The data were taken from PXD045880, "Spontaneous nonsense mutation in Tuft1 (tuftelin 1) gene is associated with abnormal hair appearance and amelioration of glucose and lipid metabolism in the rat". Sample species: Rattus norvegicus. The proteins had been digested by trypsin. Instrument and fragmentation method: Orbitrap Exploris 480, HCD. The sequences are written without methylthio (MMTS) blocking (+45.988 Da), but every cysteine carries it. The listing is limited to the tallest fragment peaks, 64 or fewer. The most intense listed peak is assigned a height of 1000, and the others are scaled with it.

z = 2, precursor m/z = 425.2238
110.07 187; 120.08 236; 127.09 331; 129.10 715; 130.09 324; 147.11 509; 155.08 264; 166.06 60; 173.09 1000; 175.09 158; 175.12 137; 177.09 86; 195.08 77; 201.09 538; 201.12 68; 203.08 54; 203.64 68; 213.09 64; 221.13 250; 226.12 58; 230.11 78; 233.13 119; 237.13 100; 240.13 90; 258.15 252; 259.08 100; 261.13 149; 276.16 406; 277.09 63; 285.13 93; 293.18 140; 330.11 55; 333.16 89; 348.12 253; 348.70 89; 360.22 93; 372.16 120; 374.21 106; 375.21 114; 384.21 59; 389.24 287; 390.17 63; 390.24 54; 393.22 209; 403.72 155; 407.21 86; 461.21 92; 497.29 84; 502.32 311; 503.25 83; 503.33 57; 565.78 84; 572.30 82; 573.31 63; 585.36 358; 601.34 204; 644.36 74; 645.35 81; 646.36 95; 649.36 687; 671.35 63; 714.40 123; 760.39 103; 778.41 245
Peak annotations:
  147.11 y1
  276.16 y2
  389.24 y3
  502.32 y4
  649.36 y5
  778.41 y6
  201.09 b2
  348.12 b3
  461.21 b4
  129.10 y1-H2O
  130.09 y1-NH3
  258.15 y2-H2O
  585.36 y5-CH4SO
  714.40 y6-CH4SO
  760.39 y6-H2O
  330.11 b3-H2O
  173.09 a2
  393.22 precursor-CH4SO++
  233.13 M(+15.99)I-CO internal
  259.08 EM(+15.99)-H2O internal
  261.13 M(+15.99)I internal
  277.09 EM(+15.99) internal
  372.16 EM(+15.99)I-H2O internal
  374.21 M(+15.99)II internal
  390.17 EM(+15.99)I internal
  503.25 EM(+15.99)II internal
Leading candidate: AEM(+15.99)IIEK (0.99)
Intensity explained: 63%
Protein: Retinoid-inducible serine carboxypeptidase (Scpep1, Q920A6)
Residues: 256-262
Precursor neutral mass: 848.433 Da